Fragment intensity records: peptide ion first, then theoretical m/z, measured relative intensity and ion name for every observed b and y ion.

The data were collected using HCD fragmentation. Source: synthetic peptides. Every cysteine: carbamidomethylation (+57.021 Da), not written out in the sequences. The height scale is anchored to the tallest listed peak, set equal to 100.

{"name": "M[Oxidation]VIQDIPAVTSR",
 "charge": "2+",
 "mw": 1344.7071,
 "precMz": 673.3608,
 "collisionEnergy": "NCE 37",
 "ms2": [[175.119, 11, "y1"], [247.111, 50, "b2"], [262.151, 5, "y2"], [315.682, 2, "y6(2+)"], [360.195, 42, "b3"], [363.199, 10, "y3"], [462.267, 4, "y4"], [488.254, 1, "b4"], [533.304, 5, "y5"], [603.281, 4, "b5"], [630.357, 100, "y6"], [743.441, 70, "y7"], [858.468, 36, "y8"], [986.527, 47, "y9"], [1099.611, 38, "y10"], [1198.679, 2, "y11"]]}

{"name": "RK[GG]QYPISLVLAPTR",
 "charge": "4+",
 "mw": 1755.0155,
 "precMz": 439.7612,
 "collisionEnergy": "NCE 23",
 "ms2": [[175.119, 3, "y1"], [187.113, 27, "y3(2+)"], [222.632, 9, "y4(2+)"], [264.156, 2, "b3(2+)"], [276.167, 4, "y2"], [279.174, 5, "y5(2+)"], [328.708, 1, "y6(2+)"], [345.688, 7, "b4(2+)"], [373.219, 100, "y3"], [394.214, 3, "b5(2+)"], [444.257, 52, "y4"], [450.756, 4, "b6(2+)"], [494.272, 18, "b7(2+)"], [527.305, 4, "b3"], [533.835, 9, "y10(2+)"], [550.814, 59, "b8(2+)"], [557.341, 51, "y5"], [600.348, 76, "b9(2+)"], [615.366, 1, "y11(2+)"], [656.409, 6, "y6"], [656.890, 24, "b10(2+)"], [690.368, 9, "b4"], [692.409, 3, "b11(2+)"], [856.525, 5, "y8"], [900.505, 3, "b6"], [987.537, 1, "b7"], [1100.621, 2, "b8"]]}

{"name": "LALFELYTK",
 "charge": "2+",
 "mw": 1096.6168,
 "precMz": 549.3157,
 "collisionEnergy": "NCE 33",
 "ms2": [[147.113, 8, "y1"], [185.128, 83, "b2"], [248.160, 25, "y2"], [298.213, 12, "b3"], [400.713, 3, "y6(2+)"], [411.224, 34, "y3"], [457.255, 5, "y7(2+)"], [524.308, 31, "y4"], [574.324, 5, "b5"], [653.350, 54, "y5"], [800.419, 100, "y6"], [913.503, 88, "y7"], [984.540, 44, "y8"]]}

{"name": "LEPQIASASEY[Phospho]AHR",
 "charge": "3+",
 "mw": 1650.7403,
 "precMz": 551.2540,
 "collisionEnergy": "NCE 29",
 "ms2": [[175.119, 8, "y1"], [243.134, 29, "b2"], [312.178, 5, "y2"], [313.626, 1, "y4(2+)"], [378.147, 2, "y5(2+)"], [383.215, 6, "y3"], [421.663, 10, "y6(2+)"], [457.182, 2, "y7(2+)"], [500.698, 7, "y8(2+)"], [536.216, 14, "y9(2+)"], [592.758, 26, "y10(2+)"], [626.245, 13, "y4"], [656.788, 8, "y11(2+)"], [705.314, 100, "y12(2+)"], [755.287, 7, "y5"], [842.319, 19, "y6"], [913.356, 11, "y7"], [1000.388, 14, "y8"], [1071.426, 21, "y9"], [1184.510, 14, "y10"]]}

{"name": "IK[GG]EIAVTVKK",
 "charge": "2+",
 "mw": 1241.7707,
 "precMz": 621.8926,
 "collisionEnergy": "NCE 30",
 "ms2": [[147.113, 24, "y1"], [275.208, 29, "y2"], [356.229, 18, "b2"], [374.276, 7, "y3"], [475.324, 19, "y4"], [485.272, 23, "b3"], [565.351, 74, "y9(2+)"], [574.392, 8, "y5"], [598.356, 9, "b4"], [645.429, 23, "y6"], [669.393, 8, "b5"], [758.513, 30, "y7"], [768.461, 15, "b6"], [869.509, 14, "b7"], [887.556, 100, "y8"], [968.578, 12, "b8"], [1129.694, 16, "y9"]]}

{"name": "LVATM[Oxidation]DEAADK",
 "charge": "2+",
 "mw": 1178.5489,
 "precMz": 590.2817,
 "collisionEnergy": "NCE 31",
 "ms2": [[147.113, 4, "y1"], [213.160, 52, "b2"], [262.140, 5, "y2"], [284.197, 11, "b3"], [333.177, 5, "y3"], [385.245, 2, "b4"], [398.163, 4, "y7(2+)"], [404.214, 7, "y4"], [448.687, 14, "y8(2+)"], [484.205, 16, "y9(2+)"], [533.257, 5, "y5"], [533.740, 7, "y10(2+)"], [648.284, 11, "y6"], [795.319, 18, "y7"], [896.367, 24, "y8"], [967.404, 100, "y9"], [1066.472, 7, "y10"]]}

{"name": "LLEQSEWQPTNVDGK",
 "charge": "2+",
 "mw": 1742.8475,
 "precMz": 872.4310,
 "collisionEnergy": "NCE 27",
 "ms2": [[147.113, 2, "y1"], [204.134, 10, "y2"], [227.175, 18, "b2"], [319.161, 16, "y3"], [356.218, 7, "b3"], [418.230, 7, "y4"], [484.277, 7, "b4"], [532.273, 7, "y5"], [571.309, 5, "b5"], [633.320, 3, "y6"], [694.826, 3, "y12(2+)"], [700.351, 7, "b6"], [730.373, 100, "y7"], [759.347, 4, "y13(2+)"], [815.889, 2, "y14(2+)"], [858.432, 15, "y8"], [886.430, 8, "b7"], [1014.489, 12, "b8"], [1044.511, 27, "y9"], [1173.553, 11, "y10"], [1260.585, 24, "y11"], [1388.644, 8, "y12"], [1425.701, 3, "b12"], [1517.687, 7, "y13"]]}

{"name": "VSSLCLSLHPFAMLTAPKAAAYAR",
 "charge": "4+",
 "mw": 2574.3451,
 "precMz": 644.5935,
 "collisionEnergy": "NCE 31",
 "ms2": [[175.119, 22, "y1"], [187.108, 44, "b2"], [375.716, 4, "y7(2+)"], [409.219, 5, "y3"], [424.243, 52, "y8(2+)"], [459.761, 9, "y9(2+)"], [480.257, 7, "y4"], [510.285, 7, "y10(2+)"], [526.954, 8, "y15(3+)"], [551.294, 14, "y5"], [566.827, 6, "y11(2+)"], [572.640, 11, "y16(3+)"], [610.335, 4, "y17(3+)"], [622.331, 36, "y6"], [632.348, 8, "y12(2+)"], [639.345, 29, "y18(3+)"], [667.866, 13, "y13(2+)"], [677.040, 33, "y19(3+)"], [730.383, 69, "y20(3+)"], [741.400, 14, "y14(2+)"], [750.426, 9, "y7"], [768.078, 23, "y21(3+)"], [789.927, 100, "y15(2+)"], [797.089, 46, "y22(3+)"], [826.099, 50, "y23(3+)"], [829.426, 3, "b15(2+)"], [847.478, 65, "y8"], [858.456, 35, "y16(2+)"], [864.944, 4, "b16(2+)"], [914.998, 10, "y17(2+)"], [918.516, 19, "y9"], [958.514, 32, "y18(2+)"], [1015.056, 16, "y19(2+)"], [1019.563, 17, "y10"], [1095.072, 11, "y20(2+)"], [1132.647, 9, "y11"], [1263.688, 3, "y12"], [1578.846, 8, "y15"]]}